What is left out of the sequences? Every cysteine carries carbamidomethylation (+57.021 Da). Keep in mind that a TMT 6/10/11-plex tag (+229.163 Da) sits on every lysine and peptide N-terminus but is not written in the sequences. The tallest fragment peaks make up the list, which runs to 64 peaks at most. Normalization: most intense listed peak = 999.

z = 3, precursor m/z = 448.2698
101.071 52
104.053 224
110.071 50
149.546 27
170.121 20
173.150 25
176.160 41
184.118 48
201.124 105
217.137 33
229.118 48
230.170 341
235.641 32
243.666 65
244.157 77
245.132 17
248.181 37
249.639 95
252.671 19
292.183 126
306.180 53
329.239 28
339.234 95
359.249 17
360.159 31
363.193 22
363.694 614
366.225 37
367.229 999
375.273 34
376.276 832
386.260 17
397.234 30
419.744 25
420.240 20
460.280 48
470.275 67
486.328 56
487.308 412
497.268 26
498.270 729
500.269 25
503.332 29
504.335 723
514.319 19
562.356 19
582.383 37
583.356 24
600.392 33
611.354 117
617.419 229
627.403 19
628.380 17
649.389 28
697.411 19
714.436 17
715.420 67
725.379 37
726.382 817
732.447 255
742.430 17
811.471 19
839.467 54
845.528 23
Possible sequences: {"HMLDLQK": 0.99}
Elemental formula: C54[13C]8H105N13[15N]2O15S
Precursor error: +2.3 ppm
Share of listed intensity explained: 89%
Cleavages seen: 6 of 6
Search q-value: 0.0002
Source protein: Endophilin-B2 (SH3GLB2, Q9NR46)
Protein positions: 270-276
Protein's organism: Homo sapiens
Observed mass: 1341.788 Da
Fragment ions: Imm-Q = 101.07, Imm-M = 104.05, Imm-H = 110.07, b1++ = 184.12, int(LD-CO) = 201.12, int(ML-CO) = 217.14, int(LD) = 229.12, tag ion = 230.17, y2-NH3++ = 244.16, int(ML) = 245.13, b2++ = 249.64, y2++ = 252.67, b3++ = 306.18, a1 = 339.23, y1-NH3 = 359.25, int(MLD) = 360.16, b4++ = 363.69, b1 = 367.23, y1 = 376.28, b5++ = 420.24, a2 = 470.28, y2-H2O = 486.33, y2-NH3 = 487.31, b2 = 498.27, y2 = 504.34, a3 = 583.36, y3-NH3 = 600.39, b3 = 611.35, y3 = 617.42, y4-H2O = 714.44, y4-NH3 = 715.42, b4 = 726.38, y4 = 732.45, a5 = 811.47, b5 = 839.47, y5 = 845.53

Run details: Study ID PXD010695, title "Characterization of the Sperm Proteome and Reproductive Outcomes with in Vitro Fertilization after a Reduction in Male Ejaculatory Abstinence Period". Sample source (organism): Homo sapiens. Protein digestion was performed with trypsin. Acquisition: HCD on Orbitrap Fusion.